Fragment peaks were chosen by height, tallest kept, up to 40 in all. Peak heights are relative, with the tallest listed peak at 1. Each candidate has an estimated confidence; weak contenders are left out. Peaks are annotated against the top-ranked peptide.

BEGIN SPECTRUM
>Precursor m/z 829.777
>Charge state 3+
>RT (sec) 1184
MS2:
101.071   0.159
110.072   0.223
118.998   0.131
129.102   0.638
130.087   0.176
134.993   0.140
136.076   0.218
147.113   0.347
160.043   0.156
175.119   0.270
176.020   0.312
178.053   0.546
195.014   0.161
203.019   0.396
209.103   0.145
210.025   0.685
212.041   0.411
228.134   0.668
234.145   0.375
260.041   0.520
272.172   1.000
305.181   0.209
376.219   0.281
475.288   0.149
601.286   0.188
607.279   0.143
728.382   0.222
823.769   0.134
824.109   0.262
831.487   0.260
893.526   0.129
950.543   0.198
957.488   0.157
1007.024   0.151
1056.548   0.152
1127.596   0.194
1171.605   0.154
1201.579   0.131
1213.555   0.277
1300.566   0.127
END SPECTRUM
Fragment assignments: 147.113 is y1, 234.145 is y2, 305.181 is y3, 376.219 is y4, 475.288 is y5, 1127.596 is y10, 893.526 is b8, 950.543 is b9, 957.488 is b17^2, 1007.024 is b18^2, 1056.548 is b19^2, 130.087 is y1-17, 129.102 is a2, 823.769 is precursor-18^3, 824.109 is precursor-17^3, 101.071 is imm(Q), 110.072 is imm(H)
Assignment: VGERQPLLGPPESMREHVVAASK - 0.90
Molecular formula: C107H179N33O33S
Calculated monoisotopic mass: 2486.3064 Da
Matched intensity: 35%
Bond coverage: 9 of 22
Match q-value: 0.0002
Precursor neutral mass: 2486.309 Da
Residues whose order the peaks leave open: V1-L8, P10-S13, M14-H17

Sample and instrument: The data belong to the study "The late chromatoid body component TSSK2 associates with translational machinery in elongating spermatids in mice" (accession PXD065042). The sample was prepared from Mus musculus. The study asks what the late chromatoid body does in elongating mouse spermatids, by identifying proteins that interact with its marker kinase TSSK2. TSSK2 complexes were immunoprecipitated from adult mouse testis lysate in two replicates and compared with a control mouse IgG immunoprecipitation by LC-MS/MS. Experimental condition: strain: C57BL/6; material: testis lysate; treatment: anti-TSSK2 immunoprecipitation; extract: co-immunoprecipitation on Protein G beads. For digestion, trypsin was used. Acquisition: HCD on Q Exactive HF.